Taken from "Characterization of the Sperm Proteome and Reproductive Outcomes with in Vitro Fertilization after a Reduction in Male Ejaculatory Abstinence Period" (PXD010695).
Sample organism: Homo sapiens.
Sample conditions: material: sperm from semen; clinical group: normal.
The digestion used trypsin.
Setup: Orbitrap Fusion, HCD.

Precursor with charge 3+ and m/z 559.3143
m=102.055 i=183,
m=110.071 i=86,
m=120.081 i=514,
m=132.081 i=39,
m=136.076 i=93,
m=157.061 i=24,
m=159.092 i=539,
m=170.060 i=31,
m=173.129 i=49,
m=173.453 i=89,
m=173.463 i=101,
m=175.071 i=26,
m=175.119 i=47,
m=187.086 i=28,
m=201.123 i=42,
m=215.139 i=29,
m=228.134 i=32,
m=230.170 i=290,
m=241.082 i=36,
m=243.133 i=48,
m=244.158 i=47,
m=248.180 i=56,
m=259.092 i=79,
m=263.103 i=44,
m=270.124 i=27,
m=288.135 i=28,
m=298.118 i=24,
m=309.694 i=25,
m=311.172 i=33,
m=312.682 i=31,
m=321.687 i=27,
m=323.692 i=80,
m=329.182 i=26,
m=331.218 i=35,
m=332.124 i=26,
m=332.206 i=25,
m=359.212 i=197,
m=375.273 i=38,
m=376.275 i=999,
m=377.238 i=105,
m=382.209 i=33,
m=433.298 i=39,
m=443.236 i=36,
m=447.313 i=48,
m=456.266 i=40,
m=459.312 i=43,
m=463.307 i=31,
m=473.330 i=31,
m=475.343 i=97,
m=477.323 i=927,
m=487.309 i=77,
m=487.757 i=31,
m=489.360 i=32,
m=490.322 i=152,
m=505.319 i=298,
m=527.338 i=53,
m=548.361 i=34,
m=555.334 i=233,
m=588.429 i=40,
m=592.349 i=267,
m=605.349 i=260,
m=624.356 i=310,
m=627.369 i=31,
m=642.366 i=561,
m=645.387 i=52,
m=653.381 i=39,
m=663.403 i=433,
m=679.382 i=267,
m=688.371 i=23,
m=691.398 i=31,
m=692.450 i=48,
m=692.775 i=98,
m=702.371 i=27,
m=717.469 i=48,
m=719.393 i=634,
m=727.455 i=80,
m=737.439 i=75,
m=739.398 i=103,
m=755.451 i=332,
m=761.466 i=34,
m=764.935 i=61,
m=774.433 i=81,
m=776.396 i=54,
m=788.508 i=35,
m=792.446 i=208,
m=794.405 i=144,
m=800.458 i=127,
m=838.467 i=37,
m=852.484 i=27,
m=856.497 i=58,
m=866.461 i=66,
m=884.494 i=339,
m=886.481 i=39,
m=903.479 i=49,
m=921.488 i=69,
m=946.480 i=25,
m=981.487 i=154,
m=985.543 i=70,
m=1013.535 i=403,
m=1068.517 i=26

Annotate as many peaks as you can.
* 376.28 = y1
* 477.32 = y2
* 642.37 = b4
* 159.09 = W immonium
* 663.40 = y3
* 1013.54 = b7
* 884.49 = b6
* 755.45 = b5
* 624.36 = b4-H2O
* 230.17 = intact tag
* 555.33 = b3
* 792.45 = y4
* 359.21 = b1
* 102.06 = E immonium
* 774.43 = y4-H2O
* 727.46 = a5
* 323.69 = y3-NH3++
* 259.09 = int(EE)
* 737.44 = b5-H2O
* 985.54 = a7
* 921.49 = y5
* 856.50 = a6
* 527.34 = a3
* 645.39 = y3-H2O
* 173.13 = int(SL-CO)
* 903.48 = y5-H2O
* 243.13 = int(LE)
* 459.31 = y2-H2O
* 201.12 = int(SL)
* 456.27 = b2
* 838.47 = prec++
* 241.08 = int(EE-H2O)
* 331.22 = a1
* 215.14 = int(LE-CO)
* 288.14 = int(WT)
* 270.12 = int(WT-H2O)
* 332.21 = y3++

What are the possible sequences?
(+229.16)-EPVSLEEWTK(+229.16)
Match confidence: confident, 99%
Lower-ranked matches: n/a

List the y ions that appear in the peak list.
y1, y2, y3, y4 and y5.